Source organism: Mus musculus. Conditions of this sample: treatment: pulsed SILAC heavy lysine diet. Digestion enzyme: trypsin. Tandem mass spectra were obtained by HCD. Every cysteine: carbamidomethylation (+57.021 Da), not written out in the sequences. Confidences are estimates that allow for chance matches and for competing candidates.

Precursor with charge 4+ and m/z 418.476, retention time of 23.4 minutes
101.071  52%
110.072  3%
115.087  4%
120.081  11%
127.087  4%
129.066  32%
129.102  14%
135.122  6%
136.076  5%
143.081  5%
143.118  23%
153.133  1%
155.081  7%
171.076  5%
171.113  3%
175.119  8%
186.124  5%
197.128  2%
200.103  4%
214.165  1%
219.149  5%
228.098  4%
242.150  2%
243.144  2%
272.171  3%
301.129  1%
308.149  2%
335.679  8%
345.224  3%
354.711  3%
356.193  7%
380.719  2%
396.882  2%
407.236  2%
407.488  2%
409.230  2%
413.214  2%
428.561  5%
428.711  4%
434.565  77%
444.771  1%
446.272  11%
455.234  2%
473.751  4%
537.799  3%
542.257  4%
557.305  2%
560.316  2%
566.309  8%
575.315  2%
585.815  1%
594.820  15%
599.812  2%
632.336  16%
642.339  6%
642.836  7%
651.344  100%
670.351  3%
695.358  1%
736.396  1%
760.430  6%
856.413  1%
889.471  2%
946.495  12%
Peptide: GAAGIP(ox)GGKGEKGETGLR (prob. 90%)
Mods: oxidation on P6
Calculated monoisotopic mass: 1669.8747 Da
Intensity explained: 81%
Bonds covered: 14 of 17
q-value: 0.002
From protein: Collagen alpha-2(I) chain (Col1a2, Q01149)
Position in protein: 652-669
Organism: Mus musculus
Order taken from the database: G1-A2, G4-I5, G16-L17
Fragment assignments: 101.07 [a_2] | 115.09 [internal AA-28] | 129.07 [b_2] | 143.08 [internal AA] | 143.12 [internal GI-28] | 171.08 [internal P(ox)G] | 171.11 [internal GI] | 175.12 [y_1] | 186.12 [internal GK] | 200.10 [b_3] | 228.10 [internal P(ox)GG] | 242.15 [internal AGI] | 243.14 [internal GGK] | 345.22 [y_3] | 356.19 [internal P(ox)GGK] | 380.72 [y_7(2+)] | 396.88 [y_12(3+)] | 413.21 [internal P(ox)GGKG] | 434.57 [y_13(3+)] | 446.27 [y_4] | 473.75 [y_9(2+)] | 537.80 [y_10(2+)] | 542.26 [internal P(ox)GGKGE] | 557.31 [y_5-18] | 566.31 [y_11(2+)] | 575.32 [y_5] | 585.82 [y_12-18(2+)] | 594.82 [y_12(2+)] | 632.34 [y_6] | 642.34 [y_13-18(2+)] | 642.84 [y_13-17(2+)] | 651.34 [y_13(2+)] | 736.40 [y_15(2+)] | 760.43 [y_7] | 889.47 [y_8] | 946.50 [y_9]